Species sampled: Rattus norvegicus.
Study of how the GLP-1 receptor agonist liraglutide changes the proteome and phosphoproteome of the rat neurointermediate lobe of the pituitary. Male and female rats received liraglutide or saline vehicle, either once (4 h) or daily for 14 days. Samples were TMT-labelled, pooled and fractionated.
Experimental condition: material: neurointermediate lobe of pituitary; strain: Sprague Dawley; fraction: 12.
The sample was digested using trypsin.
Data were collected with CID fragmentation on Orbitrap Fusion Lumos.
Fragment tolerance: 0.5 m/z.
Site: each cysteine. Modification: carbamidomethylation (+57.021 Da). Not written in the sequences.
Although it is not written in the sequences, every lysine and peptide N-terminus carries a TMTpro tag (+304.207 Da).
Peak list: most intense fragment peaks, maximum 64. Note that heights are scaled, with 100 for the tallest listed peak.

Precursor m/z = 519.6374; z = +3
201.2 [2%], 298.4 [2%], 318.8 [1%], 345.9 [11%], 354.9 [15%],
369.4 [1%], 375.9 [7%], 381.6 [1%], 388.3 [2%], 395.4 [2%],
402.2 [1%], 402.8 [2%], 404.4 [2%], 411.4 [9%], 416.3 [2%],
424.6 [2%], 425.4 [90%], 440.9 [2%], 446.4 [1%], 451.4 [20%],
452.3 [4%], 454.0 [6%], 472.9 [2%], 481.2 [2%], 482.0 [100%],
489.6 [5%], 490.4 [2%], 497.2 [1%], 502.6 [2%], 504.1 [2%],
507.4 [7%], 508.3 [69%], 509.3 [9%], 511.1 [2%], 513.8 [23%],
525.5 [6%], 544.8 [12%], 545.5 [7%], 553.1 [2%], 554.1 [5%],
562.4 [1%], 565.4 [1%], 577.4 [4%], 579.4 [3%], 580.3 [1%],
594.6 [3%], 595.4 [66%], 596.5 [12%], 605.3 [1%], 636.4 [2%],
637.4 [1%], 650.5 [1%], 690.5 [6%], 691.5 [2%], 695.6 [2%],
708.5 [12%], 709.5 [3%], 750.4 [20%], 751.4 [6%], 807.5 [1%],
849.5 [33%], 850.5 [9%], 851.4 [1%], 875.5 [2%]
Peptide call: AMENVLSGK
Est. probability: 99%
Modified residues: only the fixed ones
Formula: C55[13C]14H119N13[15N]4O20S
Precursor error: +0.9 ppm
Intensity explained: 87%
Backbone bonds with an ion: 7 of 8
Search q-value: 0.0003
Organism: Rattus norvegicus
Order taken from the database: A1-M2
Marked peaks:
| m/z | ion |
|---|---|
| 298.4 | y3++ |
| 345.9 | y4-H2O++ |
| 354.9 | y4++ |
| 375.9 | b4++ |
| 404.4 | y5++ |
| 425.4 | b5++ |
| 451.4 | y1+ |
| 472.9 | b6-H2O++ |
| 482.0 | b6++ |
| 507.4 | b2+ |
| 508.3 | y2+ |
| 509.3 | y2+ 13C |
| 513.8 | prec-H2O+++ |
| 525.5 | b7++ |
| 544.8 | b8-H2O++ |
| 554.1 | b8++ |
| 577.4 | y3-H2O+ |
| 595.4 | y3+ |
| 596.5 | y3+ 13C |
| 636.4 | b3+ |
| 690.5 | y4-H2O+ |
| 708.5 | y4+ |
| 709.5 | y4+ 13C |
| 750.4 | b4+ |
| 751.4 | b4+ 13C |
| 807.5 | y5+ |
| 849.5 | b5+ |
| 850.5 | b5+ 13C |